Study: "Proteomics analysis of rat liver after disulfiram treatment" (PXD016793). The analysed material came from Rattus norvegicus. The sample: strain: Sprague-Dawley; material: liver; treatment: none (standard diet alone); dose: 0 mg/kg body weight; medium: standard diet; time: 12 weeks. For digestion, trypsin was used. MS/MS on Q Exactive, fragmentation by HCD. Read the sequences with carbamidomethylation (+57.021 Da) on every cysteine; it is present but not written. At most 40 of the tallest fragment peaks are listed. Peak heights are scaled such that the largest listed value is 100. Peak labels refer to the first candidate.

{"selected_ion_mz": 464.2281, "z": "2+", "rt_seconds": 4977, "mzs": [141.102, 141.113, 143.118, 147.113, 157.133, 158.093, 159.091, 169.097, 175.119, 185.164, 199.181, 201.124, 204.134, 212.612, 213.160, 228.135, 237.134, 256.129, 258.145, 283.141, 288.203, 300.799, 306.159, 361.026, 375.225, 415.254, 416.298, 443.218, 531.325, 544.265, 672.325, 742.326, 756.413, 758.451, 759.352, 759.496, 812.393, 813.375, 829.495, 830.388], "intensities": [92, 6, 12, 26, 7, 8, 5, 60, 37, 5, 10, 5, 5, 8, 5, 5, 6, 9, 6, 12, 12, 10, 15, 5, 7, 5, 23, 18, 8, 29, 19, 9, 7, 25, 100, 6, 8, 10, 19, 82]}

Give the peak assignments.
141.102 -> a2+; 158.093 -> y1-NH3+; 169.097 -> b2+; 175.119 -> y1+; 228.135 -> a3+; 256.129 -> b3+; 306.159 -> y2+; 443.218 -> y3+; 544.265 -> y4+; 672.325 -> y5+; 742.326 -> y6-NH3+; 759.352 -> y6+; 830.388 -> y7+

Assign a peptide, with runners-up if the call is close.
PASQTHMR
Probability correct: 99%